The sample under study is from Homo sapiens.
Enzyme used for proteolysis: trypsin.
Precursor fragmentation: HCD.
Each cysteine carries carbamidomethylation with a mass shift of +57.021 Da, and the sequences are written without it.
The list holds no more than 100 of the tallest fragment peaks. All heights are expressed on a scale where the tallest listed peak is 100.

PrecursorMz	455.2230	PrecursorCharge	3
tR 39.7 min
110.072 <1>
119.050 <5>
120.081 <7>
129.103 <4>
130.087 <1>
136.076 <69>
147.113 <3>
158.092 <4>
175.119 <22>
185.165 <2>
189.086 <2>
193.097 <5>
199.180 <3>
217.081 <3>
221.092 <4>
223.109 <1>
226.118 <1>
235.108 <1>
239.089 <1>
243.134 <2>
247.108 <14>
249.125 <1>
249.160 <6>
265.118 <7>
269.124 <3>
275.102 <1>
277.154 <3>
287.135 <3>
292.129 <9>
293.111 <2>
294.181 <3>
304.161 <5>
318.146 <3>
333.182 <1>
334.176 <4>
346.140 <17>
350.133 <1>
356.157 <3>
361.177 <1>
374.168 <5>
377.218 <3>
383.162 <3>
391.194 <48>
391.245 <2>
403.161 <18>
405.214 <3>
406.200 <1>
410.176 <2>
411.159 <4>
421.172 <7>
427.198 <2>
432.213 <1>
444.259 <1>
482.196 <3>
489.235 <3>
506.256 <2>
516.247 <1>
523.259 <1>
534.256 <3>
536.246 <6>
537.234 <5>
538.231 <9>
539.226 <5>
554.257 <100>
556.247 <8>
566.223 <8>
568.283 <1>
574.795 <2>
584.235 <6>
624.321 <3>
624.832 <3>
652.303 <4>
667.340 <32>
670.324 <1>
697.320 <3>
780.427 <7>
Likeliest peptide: EYAGYLLYSER, 99%
Precursor error: +1.2 ppm; Intensity explained: 76%; Backbone bonds with an ion: 8 of 10; Protein's organism: Homo sapiens; Measured neutral mass: 1362.647 Da; Residues whose order the peaks leave open: E1-Y2, A3-G4
Peak assignments: 175.119 [y1]; 304.161 [y2]; 391.194 [y3]; 554.257 [y4]; 667.340 [y5]; 334.176 [y5²⁺]; 780.427 [y6]; 293.111 [b2]; 421.172 [b4]; 584.235 [b5]; 697.320 [b6]; 158.092 [y1-NH3]; 287.135 [y2-NH3]; 374.168 [y3-NH3]; 536.246 [y4-H2O]; 537.234 [y4-NH3]; 275.102 [b2-H2O]; 346.140 [b3-H2O]; 403.161 [b4-H2O]; 566.223 [b5-H2O]; 265.118 [a2]; 189.086 [int(SE-CO)]; 193.097 [int(GY-CO)]; 217.081 [int(SE)]; 221.092 [int(GY)]; 235.108 [int(YA)]; 249.160 [int(YL-CO)]; 277.154 [int(YL)]; 292.129 [int(YAG)]; 405.214 [int(AGYL)]; 136.076 [imm. Y]